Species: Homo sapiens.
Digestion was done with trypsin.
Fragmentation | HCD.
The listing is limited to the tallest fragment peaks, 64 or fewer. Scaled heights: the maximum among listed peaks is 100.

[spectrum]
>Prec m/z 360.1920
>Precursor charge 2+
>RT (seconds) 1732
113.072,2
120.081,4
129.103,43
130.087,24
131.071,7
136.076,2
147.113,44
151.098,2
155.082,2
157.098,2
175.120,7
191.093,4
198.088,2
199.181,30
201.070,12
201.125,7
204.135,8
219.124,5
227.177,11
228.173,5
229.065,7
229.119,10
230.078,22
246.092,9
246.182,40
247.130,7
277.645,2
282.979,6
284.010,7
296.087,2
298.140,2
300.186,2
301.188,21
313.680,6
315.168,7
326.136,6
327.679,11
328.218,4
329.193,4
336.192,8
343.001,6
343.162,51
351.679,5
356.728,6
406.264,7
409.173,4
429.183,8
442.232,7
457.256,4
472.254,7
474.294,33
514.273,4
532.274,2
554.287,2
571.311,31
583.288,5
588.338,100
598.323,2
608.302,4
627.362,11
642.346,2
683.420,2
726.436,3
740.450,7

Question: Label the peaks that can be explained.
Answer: 129.103: y1-H2O; 130.087: y1-NH3; 147.113: y1; 201.125: internal-DI-CO; 228.173: y2-H2O; 229.065: b2-NH3; 229.119: internal-DI; 230.078: internal-ND; 246.092: b2; 246.182: y2; 343.162: internal-NDI; 351.679: prec-NH3 2+; 442.232: internal-NDIV; 474.294: y4; 571.311: y5-NH3; 588.338: y5

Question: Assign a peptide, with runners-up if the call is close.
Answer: MNDIVK [90%]

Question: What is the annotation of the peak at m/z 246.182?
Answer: m/z 246.182 is assigned as y2, that is, the last 2 residues (VK), charge 1+.

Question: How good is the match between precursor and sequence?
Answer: Referenced to the computed m/z of 360.1915, the error is +1.5 ppm.